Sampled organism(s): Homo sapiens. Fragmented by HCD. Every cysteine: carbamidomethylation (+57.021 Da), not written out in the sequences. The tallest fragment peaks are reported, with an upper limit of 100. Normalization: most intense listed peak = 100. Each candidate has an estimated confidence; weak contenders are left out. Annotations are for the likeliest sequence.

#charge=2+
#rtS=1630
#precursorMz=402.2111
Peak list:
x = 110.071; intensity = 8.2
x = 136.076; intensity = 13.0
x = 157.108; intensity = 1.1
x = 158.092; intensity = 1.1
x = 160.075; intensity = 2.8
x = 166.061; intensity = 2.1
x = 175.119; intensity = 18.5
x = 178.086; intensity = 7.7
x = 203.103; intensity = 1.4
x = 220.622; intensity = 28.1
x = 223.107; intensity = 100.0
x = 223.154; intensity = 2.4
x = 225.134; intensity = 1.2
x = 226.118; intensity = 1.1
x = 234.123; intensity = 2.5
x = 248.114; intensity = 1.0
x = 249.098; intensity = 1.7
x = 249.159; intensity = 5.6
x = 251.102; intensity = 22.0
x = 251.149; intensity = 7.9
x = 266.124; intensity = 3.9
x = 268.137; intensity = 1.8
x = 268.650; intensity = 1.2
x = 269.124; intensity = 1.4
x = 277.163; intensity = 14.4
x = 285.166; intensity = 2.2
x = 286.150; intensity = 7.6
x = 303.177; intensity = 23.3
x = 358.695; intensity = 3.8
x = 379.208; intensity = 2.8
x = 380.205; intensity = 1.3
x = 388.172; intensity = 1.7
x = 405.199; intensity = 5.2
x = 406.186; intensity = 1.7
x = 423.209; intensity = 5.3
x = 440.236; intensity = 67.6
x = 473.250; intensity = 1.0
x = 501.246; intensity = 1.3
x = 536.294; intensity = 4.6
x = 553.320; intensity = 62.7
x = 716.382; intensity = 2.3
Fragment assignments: 175.119 y1 +R, 303.177 y2 +Q, 440.236 y3 +H, 553.320 y4 +I, 277.163 y4++, 716.382 y5 +Y, 358.695 y5++, 251.102 b2 +SY, 501.246 b4 +IH, 157.108 y1-H2O, 158.092 y1-NH3, 285.166 y2-H2O, 286.150 y2-NH3, 423.209 y3-NH3, 536.294 y4-NH3, 268.650 y4-NH3++, 223.107 a2, 473.250 a4, 223.154 internal IH-CO, 251.149 internal IH, 266.124 internal HQ, 379.208 internal IHQ, 110.071 imm. H, 136.076 imm. Y
Best hit: SYIHQR, probability 0.80 or SYLHQR, probability 0.15
Mass alone cannot separate the I and L versions.